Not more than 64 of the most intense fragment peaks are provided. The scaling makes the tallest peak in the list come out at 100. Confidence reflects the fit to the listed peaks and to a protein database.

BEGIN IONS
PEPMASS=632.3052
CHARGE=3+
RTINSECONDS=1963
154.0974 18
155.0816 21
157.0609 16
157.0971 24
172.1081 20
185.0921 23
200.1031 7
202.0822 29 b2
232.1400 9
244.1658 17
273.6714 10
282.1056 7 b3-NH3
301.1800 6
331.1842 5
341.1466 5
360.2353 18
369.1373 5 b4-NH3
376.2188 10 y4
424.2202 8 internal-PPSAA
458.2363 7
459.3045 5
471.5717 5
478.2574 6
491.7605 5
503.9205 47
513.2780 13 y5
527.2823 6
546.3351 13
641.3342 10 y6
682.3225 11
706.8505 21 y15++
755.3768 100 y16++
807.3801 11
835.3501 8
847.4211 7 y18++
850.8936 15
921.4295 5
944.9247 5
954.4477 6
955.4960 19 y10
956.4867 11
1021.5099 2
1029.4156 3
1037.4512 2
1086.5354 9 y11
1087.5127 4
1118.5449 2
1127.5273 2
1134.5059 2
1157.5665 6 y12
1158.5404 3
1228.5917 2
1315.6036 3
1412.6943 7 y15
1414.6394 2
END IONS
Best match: SNPSPPSAAMGSAVQHSAAK
Confidence in the match: high
Next best: none close
Modified residues: none
Chemical formula: C78H127N25O28S
Monoisotopic mass: 1893.9003 Da
Mass error: -3.4 ppm
Matched intensity: 39%
Cleavages seen: 9 of 19
Source protein: Nuclear pore complex protein Nup214 (Nup214, Q80U93)
Protein positions: 1136-1155
Order taken from the database: S1-N2, P3-S4, P6-A8, G11-V14, S17-K20

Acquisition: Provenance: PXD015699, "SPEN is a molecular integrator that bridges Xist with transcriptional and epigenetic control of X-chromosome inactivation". organism=Mus musculus. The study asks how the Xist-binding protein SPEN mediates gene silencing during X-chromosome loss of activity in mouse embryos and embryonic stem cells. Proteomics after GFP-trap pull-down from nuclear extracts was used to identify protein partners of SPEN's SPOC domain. The sample: material: nuclear extract; extract: GFP-trap immunoprecipitate. Protease used: trypsin. Instrument: Q Exactive HF-X; fragmentation: HCD.